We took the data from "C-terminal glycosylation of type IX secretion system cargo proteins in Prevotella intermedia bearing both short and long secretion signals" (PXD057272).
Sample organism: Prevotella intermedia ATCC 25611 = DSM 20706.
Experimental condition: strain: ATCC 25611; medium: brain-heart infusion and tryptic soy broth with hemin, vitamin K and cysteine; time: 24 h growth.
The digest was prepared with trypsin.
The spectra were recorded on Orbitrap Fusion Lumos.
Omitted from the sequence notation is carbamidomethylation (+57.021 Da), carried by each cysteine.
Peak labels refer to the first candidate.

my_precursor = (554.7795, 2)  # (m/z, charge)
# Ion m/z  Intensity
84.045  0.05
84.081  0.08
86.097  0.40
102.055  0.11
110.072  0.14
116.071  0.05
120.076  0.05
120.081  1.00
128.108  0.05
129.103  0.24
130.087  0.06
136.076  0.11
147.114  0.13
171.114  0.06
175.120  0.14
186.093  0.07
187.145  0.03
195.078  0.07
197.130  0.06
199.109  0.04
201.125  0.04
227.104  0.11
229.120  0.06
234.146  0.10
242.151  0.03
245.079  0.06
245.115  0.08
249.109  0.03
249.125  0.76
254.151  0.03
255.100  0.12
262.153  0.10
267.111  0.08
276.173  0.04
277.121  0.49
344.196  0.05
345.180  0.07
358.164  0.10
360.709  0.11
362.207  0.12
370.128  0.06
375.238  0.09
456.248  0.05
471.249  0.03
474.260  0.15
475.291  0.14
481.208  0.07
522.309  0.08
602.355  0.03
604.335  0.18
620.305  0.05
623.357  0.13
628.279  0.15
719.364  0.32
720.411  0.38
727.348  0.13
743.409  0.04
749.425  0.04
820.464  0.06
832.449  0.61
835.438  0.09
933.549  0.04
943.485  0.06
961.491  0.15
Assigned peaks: 84.045 is E-H2O immonium; 84.081 is K-NH3 immonium; 86.097 is L/I immonium; 102.055 is E immonium; 120.081 is F immonium; 129.103 is y1-H2O; 130.087 is y1-NH3; 147.114 is y1; 201.125 is LD-CO internal; 229.120 is LD internal; 234.146 is y2; 242.151 is LQ internal; 245.079 is DE internal; 249.125 is a2; 277.121 is b2; 344.196 is y3-H2O; 345.180 is y3-NH3; 358.164 is ELD internal; 362.207 is y3; 471.249 is LDEL internal; 475.291 is y4; 604.335 is y5; 719.364 is y6; 832.449 is y7; 943.485 is y8-H2O; 961.491 is y8
Possible identities:
  FELDELQSK	almost certain, 99%
Formula: C49H77N11O18 | Monoisotopic mass: 1107.5448 Da | Error: -0.3 ppm | Share of listed intensity explained: 63% | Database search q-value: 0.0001 | Order not shown by the fragments: none
Probable co-eluting peptide: HEVDFVLAFKPTEK, 3+, precursor 553.96. Ions: 267.111 is b2; 474.260 is y4; 481.208 is b4; 602.355 is y5; 628.279 is b5; 727.348 is b6; 749.425 is y6; 820.464 is y7; 933.549 is y8